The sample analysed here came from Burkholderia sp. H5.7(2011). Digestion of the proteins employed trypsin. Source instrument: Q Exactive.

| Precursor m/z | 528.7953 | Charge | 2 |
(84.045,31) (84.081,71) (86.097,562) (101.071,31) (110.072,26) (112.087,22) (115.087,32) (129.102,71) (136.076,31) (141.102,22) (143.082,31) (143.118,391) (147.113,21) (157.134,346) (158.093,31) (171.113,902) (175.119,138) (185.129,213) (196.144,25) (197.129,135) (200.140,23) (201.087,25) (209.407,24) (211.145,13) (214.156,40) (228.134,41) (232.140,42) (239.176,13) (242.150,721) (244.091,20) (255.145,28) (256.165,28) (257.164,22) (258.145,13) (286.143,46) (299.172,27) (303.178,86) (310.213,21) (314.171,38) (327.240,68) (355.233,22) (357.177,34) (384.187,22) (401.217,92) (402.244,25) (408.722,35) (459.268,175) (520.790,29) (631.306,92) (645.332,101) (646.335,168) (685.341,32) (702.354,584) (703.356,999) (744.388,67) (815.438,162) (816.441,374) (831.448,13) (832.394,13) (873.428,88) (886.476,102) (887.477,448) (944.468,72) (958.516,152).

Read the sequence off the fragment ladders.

The neutral mass is 1055.576 Da for the 2+ precursor at m/z 528.7953.

y-ion series, C-terminus onward, starting at 19.018 (water plus a proton):
y1 175.119: +156.101 = R
y2 232.140: +57.021 = G
y3 303.178: +71.038 = A
y4 402.244: +99.066 = V
y5 459.268: +57.024 = G
y ion 645.332: +186.064 = possibly W, or A + D, or E + G
y ion 702.354: +57.022 = G
y ion 815.438: +113.084 = L/I
y ion 886.476: +71.038 = A
The whole peptide (MH+) lies 170.11 above the last y ion, matching possibly A + V, or G + L/I

Series: b; read from: N-terminus; start: a proton (1.007):
b2 171.113: +170.106 = possibly A + V, or G + L/I
b3 242.150: +71.037 = A
b4 355.233: +113.083 = L/I

Sequence with mass gaps: [170.106 Da]ALG[186.064 Da]GVAGR. I and L are not distinguished.

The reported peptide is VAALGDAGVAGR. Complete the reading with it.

170.106 = VA (calculated 170.106)
186.064 = DA (calculated 186.064)
Peptide mass: 1055.572 Da (calculated).

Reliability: very strong, 99%
Assignments: b2 at 171.113; b3 at 242.150; y8 at 702.354; L/I immonium at 86.097; a2 at 143.118; int(AL-CO) at 157.134; int(AL) at 185.129; y5 at 459.268; y9 at 815.438; y1 at 175.119; y10 at 886.476; y7 at 645.332; y3 at 303.178; a4 at 327.240; y2 at 232.140; int(AGV) at 228.134; a3 at 214.156; int(ALGD) at 357.177; int(AA-CO) at 115.087; int(AA) at 143.082; y1-NH3 at 158.093; int(AAL) at 256.165; int(AGVA) at 299.172; y4 at 402.244; b4 at 355.233; R-NH3 immonium at 112.087; int(GDA) at 244.091